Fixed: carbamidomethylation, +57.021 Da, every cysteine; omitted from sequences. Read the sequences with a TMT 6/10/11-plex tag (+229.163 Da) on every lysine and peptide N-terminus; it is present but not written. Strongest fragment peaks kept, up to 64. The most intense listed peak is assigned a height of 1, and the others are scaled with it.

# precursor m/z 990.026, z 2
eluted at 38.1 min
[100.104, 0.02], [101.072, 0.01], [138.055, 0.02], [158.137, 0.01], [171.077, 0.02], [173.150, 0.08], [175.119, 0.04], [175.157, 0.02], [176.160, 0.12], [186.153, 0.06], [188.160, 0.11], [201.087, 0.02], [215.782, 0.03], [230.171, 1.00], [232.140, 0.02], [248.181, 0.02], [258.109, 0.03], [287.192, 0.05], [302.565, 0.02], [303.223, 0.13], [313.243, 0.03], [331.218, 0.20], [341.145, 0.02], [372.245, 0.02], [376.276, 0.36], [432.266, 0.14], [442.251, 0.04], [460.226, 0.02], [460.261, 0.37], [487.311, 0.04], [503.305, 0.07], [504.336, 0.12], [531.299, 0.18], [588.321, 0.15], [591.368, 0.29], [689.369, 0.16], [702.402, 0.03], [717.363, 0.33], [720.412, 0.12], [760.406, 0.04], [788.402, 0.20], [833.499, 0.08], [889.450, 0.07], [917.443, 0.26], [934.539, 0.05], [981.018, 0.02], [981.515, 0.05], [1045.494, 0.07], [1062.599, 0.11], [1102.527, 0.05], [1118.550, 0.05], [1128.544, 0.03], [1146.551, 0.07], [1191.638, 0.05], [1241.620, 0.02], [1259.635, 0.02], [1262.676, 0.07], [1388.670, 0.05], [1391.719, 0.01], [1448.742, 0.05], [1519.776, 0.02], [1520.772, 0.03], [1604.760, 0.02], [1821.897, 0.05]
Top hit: TEAGEAEAGTLESQK
Estimated confidence: very strong
Alternatives: n/a
PTMs: only the fixed ones; Molecular formula: C77[13C]8H141N19[15N]2O32; Share of listed intensity explained: 86%; Bonds covered: 13 of 14; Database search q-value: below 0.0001; Species: Mus musculus; Residues the ladder does not order: A8-G9
Assignments:
y1 376.276
y2 504.336
y3 591.368
y4 720.412
y5 833.499
y6 934.539
y8 1062.599
y9 1191.638
y10 1262.676
y11 1391.719
y12 1448.742
y13 1519.776
y13++ 760.406
b1 331.218
b2 460.261
b3 531.299
b4 588.321
b5 717.363
b6 788.402
b7 917.443
b9 1045.494
b10 1146.551
b11 1259.635
b12 1388.670
y2-NH3 487.311
y4-H2O 702.402
b2-H2O 442.251
b10-H2O 1128.544
b11-H2O 1241.620
a1 303.223
a2 432.266
a3 503.305
a5 689.369
a7 889.450
a10 1118.550
precursor-H2O++ 981.018
precursor-NH3++ 981.515
int(EA) 201.087
int(EAG) 258.109
imm(Q) 101.072
intact tag 230.171

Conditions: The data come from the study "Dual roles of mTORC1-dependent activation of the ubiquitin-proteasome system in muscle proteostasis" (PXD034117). This one is from Mus musculus. Sample conditions: material: skeletal muscle. The protein sample was treated with trypsin for digestion. Mass spectrometer: Q Exactive HF.